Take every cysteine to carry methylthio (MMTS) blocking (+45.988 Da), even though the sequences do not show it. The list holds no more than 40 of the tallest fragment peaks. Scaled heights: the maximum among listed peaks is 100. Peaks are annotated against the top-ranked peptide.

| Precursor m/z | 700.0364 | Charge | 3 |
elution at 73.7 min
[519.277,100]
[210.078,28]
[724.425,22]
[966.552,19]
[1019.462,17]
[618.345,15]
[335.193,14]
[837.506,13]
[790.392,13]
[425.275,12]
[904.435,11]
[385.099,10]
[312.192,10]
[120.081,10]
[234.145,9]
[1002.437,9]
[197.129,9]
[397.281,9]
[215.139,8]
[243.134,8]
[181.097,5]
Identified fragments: {"234.145": "y2 +SK", "335.193": "y3 +T", "519.277": "y5 +PS", "618.345": "y6 +V", "790.392": "y8 +GD", "904.435": "y9 +N", "1019.462": "y10 +D", "312.192": "b3 +LPT", "425.275": "b4 +L", "724.425": "b7 +LEG", "837.506": "b8 +I", "966.552": "b9 +E", "1002.437": "y10-NH3", "397.281": "a4", "197.129": "internal VP", "215.139": "internal TL", "243.134": "internal LE"}
What it could be:
#1 LPTLLEGIEIDNGDVPSTSK - 99%
PTMs: none; Chemical formula: C91H152N22O34; Theoretical neutral mass: 2097.0841 Da; Error: +1.5 ppm; Bonds covered: 12 of 19; Observed mass: 2097.087 Da

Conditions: The study covers Caenorhabditis elegans and Homo sapiens. Digestion was done with trypsin. Spectra were acquired by HCD fragmentation.